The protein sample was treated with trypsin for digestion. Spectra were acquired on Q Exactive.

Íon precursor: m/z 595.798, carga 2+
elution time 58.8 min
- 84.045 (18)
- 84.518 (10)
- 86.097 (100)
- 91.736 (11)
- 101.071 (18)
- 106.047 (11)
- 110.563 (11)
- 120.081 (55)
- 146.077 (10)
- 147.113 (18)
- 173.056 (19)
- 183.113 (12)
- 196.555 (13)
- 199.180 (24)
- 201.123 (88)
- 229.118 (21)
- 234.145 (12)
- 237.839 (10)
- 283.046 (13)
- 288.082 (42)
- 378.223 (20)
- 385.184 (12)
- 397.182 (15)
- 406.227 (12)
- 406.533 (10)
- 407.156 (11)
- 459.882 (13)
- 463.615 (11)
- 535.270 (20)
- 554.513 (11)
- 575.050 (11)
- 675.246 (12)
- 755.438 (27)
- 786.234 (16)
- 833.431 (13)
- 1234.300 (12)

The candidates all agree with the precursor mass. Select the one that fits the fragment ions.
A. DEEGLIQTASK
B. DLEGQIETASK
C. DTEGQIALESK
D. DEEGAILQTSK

B, i.e. DLEGQIETASK.

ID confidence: 0.99
Peak identities: 147.113 y1; 234.145 y2; 406.227 y4; 535.270 y5; 833.431 y8; 229.118 b2; 201.123 a2; 84.045 imm(E-H2O); 86.097 imm(L/I); 101.071 imm(Q)